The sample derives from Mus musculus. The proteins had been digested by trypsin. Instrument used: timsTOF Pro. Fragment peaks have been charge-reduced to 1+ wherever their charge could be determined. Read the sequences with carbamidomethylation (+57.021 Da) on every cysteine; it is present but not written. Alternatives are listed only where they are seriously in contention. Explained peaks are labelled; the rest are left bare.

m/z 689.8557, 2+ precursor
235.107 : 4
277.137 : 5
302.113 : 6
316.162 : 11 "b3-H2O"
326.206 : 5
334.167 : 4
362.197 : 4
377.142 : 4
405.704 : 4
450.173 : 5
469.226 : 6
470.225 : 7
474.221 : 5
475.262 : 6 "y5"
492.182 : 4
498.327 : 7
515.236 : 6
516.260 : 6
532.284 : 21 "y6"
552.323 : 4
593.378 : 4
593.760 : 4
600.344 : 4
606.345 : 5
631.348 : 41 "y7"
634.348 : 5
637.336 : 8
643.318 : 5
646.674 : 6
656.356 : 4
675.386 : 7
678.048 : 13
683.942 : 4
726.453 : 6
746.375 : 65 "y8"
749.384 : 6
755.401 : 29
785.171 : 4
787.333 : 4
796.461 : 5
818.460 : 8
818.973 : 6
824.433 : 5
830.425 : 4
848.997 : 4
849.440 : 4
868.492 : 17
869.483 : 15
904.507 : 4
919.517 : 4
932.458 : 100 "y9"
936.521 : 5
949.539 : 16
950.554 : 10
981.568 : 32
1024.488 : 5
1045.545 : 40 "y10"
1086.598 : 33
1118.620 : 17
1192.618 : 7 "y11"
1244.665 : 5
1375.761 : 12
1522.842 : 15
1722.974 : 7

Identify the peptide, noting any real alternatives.
1) VSFLWDVGSGVGR 0.99

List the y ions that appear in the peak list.
y5, y6, y7, y8, y9, y10 and y11.

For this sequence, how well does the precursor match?
The calculated m/z equals 689.8593; accordingly, the error equals -5.3 ppm.

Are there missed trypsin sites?
None were missed.